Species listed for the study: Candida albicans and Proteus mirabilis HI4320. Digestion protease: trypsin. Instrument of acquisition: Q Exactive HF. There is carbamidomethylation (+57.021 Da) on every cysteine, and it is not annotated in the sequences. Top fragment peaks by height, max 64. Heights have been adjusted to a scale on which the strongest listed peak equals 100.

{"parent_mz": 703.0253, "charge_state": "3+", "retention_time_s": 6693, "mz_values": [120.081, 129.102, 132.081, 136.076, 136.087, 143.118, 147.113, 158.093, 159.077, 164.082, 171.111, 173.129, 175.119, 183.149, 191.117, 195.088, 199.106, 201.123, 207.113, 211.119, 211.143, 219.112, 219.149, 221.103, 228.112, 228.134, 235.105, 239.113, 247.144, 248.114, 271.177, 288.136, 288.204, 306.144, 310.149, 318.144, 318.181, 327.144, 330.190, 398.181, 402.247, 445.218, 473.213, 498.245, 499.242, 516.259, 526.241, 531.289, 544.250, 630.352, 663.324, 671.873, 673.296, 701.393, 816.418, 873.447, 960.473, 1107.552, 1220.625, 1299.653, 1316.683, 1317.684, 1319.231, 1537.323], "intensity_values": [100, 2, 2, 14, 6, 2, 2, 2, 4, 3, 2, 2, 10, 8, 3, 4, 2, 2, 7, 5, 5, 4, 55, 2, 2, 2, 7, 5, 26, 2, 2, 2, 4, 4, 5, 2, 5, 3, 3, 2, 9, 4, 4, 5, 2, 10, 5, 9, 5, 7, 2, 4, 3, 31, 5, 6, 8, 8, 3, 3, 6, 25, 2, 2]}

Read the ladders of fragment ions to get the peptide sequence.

A precursor at m/z 703.0253 with charge 3+ means a neutral mass of 2106.054 Da.

y ions read from the C-terminal end; the starting point is water plus a proton (19.018):
y1 175.119: +156.101 = R
y2 288.204: +113.085 = L/I
y3 402.247: +114.043 = N
y4 531.289: +129.042 = E
y5 630.352: +99.063 = V
y6 701.393: +71.041 = A
y7 816.418: +115.025 = perhaps D
y8 873.447: +57.029 = G
y9 960.473: +87.026 = S
y10 1107.552: +147.079 = F
y11 1220.625: +113.073 = L/I
y12 1317.684: +97.059 = P
How far from the last y ion to MH+? 789.38 = an open gap

The b-ion series, read from the N-terminus, with a start of 1.007 (one proton):
b2 247.144: +246.137 = maybe F + V; order not shown
b3 318.181: +71.037 = A

From b 318.181, y 1317.684 and the neutral mass: 472.20 = an open gap

Result: [246.137]A[472.20]PLFSG[115.025]AVENLR, incomplete where a mass is shown. L = Leu or Ile.

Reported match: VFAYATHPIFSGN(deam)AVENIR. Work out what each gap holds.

246.137: VF, 246.137 by calculation
472.20: YATH, 472.207 by calculation
115.025: N(deam), 115.027 by calculation
Its calculated mass is 2106.053 Da, and the precursor gives 2106.054.

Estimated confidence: 99%
Interpreted peaks: 175.12 (y1), 288.20 (y2), 402.25 (y3), 531.29 (y4), 630.35 (y5), 701.39 (y6), 816.42 (y7), 873.45 (y8), 960.47 (y9), 1107.55 (y10), 1220.63 (y11), 1317.68 (y12), 247.14 (b2), 318.18 (b3), 158.09 (y1-NH3), 271.18 (y2-NH3), 1299.65 (y12-H2O), 219.15 (a2), 143.12 (internal AV-CO), 171.11 (internal AV), 183.15 (internal PI-CO), 191.12 (internal FA-CO), 207.11 (internal AY-CO), 211.12 (internal TH-CO), 211.14 (internal PI), 219.11 (internal FA), 221.10 (internal TH-H2O), 228.13 (internal NI), 235.11 (internal AY), 239.11 (internal TH), 306.14 (internal AYA), 310.15 (internal ATH), 473.21 (internal YATH), 120.08 (imm(F)), 136.08 (imm(Y))